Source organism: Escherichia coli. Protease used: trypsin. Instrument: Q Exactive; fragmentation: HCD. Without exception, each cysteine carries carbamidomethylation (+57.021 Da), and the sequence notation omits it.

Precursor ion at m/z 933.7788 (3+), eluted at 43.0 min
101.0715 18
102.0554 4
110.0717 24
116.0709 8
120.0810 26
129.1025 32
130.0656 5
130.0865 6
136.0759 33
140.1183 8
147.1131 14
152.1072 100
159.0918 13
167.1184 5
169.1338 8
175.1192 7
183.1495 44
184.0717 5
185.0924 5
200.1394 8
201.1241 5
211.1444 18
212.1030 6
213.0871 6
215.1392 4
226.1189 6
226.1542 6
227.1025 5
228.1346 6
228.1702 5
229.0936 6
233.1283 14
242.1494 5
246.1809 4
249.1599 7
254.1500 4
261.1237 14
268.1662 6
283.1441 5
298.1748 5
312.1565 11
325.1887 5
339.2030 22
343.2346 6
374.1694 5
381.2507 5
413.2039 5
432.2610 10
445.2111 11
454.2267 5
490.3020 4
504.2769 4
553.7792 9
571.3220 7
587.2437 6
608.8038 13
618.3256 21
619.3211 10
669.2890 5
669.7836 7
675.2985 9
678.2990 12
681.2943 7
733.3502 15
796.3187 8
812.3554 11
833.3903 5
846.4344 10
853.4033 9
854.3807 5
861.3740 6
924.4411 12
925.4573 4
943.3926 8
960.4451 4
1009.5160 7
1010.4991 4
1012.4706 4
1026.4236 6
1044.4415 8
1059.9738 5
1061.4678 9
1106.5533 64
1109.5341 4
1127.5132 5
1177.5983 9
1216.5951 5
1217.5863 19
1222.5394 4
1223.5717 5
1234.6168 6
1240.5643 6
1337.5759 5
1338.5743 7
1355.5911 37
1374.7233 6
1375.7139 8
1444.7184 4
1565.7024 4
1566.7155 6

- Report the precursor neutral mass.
  Computed: 2798.315 Da. Method: (m/z − 1.00728) × 3.

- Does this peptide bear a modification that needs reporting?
  Yes; crotonylation on K10.

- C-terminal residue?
  That is lysine (K).

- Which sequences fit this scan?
  NNDTVHDFTK[Crotonyl]DPIQPYIDGEWVK - 0.99

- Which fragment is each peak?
  101.0715 (imm Q); 102.0554 (imm E); 110.0717 (imm H); 120.0810 (imm F); 129.1025 (y1-H2O); 130.0865 (y1-NH3); 136.0759 (imm Y); 147.1131 (y1); 159.0918 (imm W); 183.1495 (int(PI-CO)); 185.0924 (int(DP-CO)); 201.1241 (int(TV)); 211.1444 (int(PI)); 213.0871 (int(DP)); 226.1189 (int(QP)); 228.1702 (y2-H2O); 229.0936 (b2); 233.1283 (int(PY-CO)); 242.1494 (int(IQ)); 246.1809 (y2); 261.1237 (int(PY)); 298.1748 (int(TK[Crotonyl])); 312.1565 (int(K[Crotonyl]D)); 339.2030 (int(PIQ)); 413.2039 (int(TK[Crotonyl]D)); 432.2610 (y3); 454.2267 (int(DPIQ)); 553.7792 (y9++); 608.8038 (y10-H2O++); 618.3256 (y5); 669.2890 (b11-H2O++); 669.7836 (b11-NH3++); 675.2985 (int(PYIDGE)); 678.2990 (b11++); 681.2943 (b6); 733.3502 (y6); 796.3187 (b7); 846.4344 (y7); 943.3926 (b8); 1026.4236 (b9-H2O); 1044.4415 (b9); 1106.5533 (y9); 1216.5951 (y10-H2O); 1217.5863 (y10-NH3); 1222.5394 (b10-H2O); 1234.6168 (y10); 1240.5643 (b10); 1337.5759 (b11-H2O); 1338.5743 (b11-NH3); 1355.5911 (b11)

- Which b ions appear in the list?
  b2, b6, b7, b8, b9, b10 and b11.

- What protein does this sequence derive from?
  Cytosol non-specific dipeptidase (pepD, P15288), residues 84 to 106.